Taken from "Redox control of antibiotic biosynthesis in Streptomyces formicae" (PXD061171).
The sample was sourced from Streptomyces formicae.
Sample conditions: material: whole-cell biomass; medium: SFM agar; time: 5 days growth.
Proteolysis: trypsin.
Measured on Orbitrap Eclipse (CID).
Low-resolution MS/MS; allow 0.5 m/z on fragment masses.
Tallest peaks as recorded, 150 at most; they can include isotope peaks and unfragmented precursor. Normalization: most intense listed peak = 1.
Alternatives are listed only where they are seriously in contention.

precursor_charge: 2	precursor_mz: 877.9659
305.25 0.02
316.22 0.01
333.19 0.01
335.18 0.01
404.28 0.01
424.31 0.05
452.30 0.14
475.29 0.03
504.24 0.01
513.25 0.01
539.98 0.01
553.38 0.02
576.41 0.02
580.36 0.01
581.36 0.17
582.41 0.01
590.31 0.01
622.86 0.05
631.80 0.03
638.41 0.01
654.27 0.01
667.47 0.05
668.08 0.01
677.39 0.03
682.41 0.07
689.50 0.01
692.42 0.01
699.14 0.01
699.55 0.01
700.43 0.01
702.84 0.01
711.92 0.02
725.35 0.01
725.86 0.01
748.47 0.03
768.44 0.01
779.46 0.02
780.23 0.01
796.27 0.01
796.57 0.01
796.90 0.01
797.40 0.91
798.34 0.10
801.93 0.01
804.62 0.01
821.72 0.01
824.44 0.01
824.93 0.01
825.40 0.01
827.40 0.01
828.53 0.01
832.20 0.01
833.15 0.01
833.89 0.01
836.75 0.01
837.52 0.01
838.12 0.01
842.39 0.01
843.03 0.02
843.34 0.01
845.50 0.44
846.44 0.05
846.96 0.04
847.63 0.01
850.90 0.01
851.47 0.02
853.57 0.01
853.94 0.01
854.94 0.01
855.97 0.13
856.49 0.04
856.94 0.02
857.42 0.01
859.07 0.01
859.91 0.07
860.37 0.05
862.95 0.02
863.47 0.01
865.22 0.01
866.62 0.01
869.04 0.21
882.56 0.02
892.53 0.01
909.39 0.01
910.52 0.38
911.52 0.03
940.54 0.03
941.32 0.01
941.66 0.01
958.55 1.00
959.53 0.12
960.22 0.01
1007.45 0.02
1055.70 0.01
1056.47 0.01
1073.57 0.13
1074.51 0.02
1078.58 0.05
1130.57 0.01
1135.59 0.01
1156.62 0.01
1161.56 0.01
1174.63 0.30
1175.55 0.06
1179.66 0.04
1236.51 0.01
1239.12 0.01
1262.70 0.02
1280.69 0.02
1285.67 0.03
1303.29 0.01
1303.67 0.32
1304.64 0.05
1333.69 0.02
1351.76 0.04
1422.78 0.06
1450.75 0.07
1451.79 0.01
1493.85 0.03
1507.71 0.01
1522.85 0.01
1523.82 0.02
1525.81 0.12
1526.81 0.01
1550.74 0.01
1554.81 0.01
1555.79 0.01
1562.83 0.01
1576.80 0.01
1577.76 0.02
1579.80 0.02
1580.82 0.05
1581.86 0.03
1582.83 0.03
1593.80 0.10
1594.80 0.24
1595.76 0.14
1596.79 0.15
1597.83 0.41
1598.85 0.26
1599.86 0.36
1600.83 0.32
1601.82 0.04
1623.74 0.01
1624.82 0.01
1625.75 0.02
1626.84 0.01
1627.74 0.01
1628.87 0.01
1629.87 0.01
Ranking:
1) [+304.2071]-FETDLPATTAAASR (high)
Modifications: a TMTpro tag on the N-terminus
Molecular formula: C70[13C]7H124N18[15N]2O26
Monoisotopic mass: 1753.9171 Da
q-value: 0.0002
Protein match: Aminopeptidase N (KY5_1979c, A0A291Q691)
Protein positions: 497-510
Stretches of unproven order: none
Assigned peaks: y5 475.29, y6 576.41, y7 677.39, y8 748.47, y9 845.50, y10 958.55, y11 1073.57, y12 1174.63, y13 1303.67, b1 452.30, b2 581.36, b3 682.41, b4 797.40, b5 910.52, b7 1078.58, b8 1179.66, b10 1351.76, b11 1422.78, b12 1493.85, b13 1580.82, y10-H2O 940.54, y13-H2O 1285.67, b4-H2O 779.46, a1 424.31, parent-H2O++ 869.04, b2 13C 582.41, b4 13C 798.34, y9 13C 846.44, b5 13C 911.52, y10 13C 959.53, y11 13C 1074.51, y12 13C 1175.55, y13 13C 1304.64, b13 13C 1581.86